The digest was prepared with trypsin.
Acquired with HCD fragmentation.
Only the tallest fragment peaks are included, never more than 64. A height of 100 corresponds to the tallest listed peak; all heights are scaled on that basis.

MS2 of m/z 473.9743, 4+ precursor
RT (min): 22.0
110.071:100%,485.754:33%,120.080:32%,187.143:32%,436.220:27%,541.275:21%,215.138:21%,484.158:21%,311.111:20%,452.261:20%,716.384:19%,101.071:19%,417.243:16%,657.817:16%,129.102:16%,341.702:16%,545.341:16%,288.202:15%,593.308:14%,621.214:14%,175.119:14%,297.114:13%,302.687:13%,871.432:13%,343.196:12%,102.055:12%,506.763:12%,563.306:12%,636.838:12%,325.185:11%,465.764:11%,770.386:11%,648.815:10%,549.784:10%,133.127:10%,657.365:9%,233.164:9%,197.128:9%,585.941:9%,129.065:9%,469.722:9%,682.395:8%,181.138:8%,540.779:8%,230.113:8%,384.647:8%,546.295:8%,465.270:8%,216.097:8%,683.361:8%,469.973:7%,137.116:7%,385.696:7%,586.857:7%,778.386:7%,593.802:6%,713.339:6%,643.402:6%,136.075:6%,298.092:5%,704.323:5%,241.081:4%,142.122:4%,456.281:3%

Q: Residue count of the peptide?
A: A total of 15 residues.

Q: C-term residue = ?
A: R = arginine.

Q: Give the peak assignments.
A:
- imm(H), 110.07
- imm(F), 120.08
- b4, 484.16
- b5^2, 311.11
- y3, 417.24
- y5^2, 341.70
- y4, 545.34
- y2, 288.20
- b5, 621.21
- y1, 175.12
- imm(E), 102.06
- y8^2, 506.76
- y9^2, 563.31
- y10^2, 636.84
- y14^3, 585.94
- p-NH3^4, 469.72
- y5, 682.40
- b6^2, 384.65
- p-NH3^4 isotope, 469.97
- b2, 298.09

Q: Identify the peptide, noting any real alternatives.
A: {"HC(+57.02)ADHFLNSEHKEIR": 0.99}

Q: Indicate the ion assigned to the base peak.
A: You are looking at imm(H) at m/z 110.071, which corresponds to the immonium ion of histidine.

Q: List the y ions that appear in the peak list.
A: y1, y2, y3, y4, y5, y8, y9, y10 and y14.

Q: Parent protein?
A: Serine/threonine-protein kinase mTOR (MTOR, P42345), residues 605 to 619.

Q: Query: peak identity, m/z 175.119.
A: The peak at m/z 175.119 comes from y1, that is, the last residue (R), charge 1+.